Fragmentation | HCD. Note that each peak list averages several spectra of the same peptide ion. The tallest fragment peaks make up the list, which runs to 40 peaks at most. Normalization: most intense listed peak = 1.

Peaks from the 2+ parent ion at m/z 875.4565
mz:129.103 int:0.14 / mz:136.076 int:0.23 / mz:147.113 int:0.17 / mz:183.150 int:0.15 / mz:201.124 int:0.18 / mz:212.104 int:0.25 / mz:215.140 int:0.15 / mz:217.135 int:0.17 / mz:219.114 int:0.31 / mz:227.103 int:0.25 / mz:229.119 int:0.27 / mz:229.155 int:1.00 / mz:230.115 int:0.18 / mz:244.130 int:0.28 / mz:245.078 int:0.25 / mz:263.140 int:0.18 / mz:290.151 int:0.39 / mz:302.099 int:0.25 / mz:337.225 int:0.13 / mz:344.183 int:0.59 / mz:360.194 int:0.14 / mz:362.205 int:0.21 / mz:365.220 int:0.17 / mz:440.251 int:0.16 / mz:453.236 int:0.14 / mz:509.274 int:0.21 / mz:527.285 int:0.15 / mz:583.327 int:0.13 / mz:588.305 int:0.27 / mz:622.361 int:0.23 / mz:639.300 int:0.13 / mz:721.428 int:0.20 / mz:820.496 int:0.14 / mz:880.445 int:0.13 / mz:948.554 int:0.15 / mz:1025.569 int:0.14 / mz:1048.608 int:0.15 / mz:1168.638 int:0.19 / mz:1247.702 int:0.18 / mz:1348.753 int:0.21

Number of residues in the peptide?
16 residues.

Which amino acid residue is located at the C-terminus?
K = lysine.

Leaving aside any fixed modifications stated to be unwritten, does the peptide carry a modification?
Yes, it has cyclisation to pyroglutamate on Q1.

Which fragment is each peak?
int DEG	302.099
imm(Y)	136.076
y_6	622.361
y_5	509.274
y_4	362.205
y_7	721.428
y_11	1168.638
y_2-17	201.124
y_1	147.113
y_9	948.554
y_8	820.496
b_4	453.236
y_1-18	129.103
b_6	639.300

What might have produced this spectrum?
Q[Gln->pyro-Glu]LIDEGYQVVLFGSAK
Chance of being right: 99%
Next best: none